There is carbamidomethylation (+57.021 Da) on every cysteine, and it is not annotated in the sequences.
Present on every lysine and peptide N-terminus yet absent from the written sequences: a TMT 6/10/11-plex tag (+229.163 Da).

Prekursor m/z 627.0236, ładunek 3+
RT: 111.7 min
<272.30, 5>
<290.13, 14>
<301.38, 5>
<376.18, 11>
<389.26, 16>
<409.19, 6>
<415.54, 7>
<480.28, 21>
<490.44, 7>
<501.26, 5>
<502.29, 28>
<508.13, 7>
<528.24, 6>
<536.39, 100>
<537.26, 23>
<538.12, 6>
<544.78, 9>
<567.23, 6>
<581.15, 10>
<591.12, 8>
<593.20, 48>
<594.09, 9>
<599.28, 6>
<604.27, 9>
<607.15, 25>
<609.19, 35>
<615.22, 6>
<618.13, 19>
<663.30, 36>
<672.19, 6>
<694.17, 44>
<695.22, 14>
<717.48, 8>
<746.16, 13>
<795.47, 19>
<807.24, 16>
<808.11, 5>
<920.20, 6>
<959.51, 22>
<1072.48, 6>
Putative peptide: VSLMGLEILSAFVDR
Conf.: confident
Modifications: only the fixed ones
Error: +0.1 ppm
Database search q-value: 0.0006
Protein's organism: Homo sapiens
Neutral mass: 1878.049 Da
Fragment assignments: y2 290.13 | a1 301.38 | y3 389.26 | b7²⁺ 480.28 | a3 501.26 | y4 536.39 | y4 iso1 537.26 | b9²⁺ 593.20 | y5 607.15 | b11-H2O²⁺ 663.30 | y6 694.17 | y6 iso1 695.22 | b5 717.48 | b12²⁺ 746.16 | b13²⁺ 795.47 | y7 807.24 | y7 iso1 808.11 | b7 959.51 | b8 1072.48

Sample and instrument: Taxon: Homo sapiens. The sample: material: cells (streptavidin-enriched proximity-labeled proteins); genotype: doxycycline-inducible AT1R-APEX overexpression; extract: biotin-streptavidin enrichment; method: TMT multiplexed labeling, Orbitrap. Enzyme: trypsin. Dissociation method: CID. Fragment tolerance: 0.5 m/z.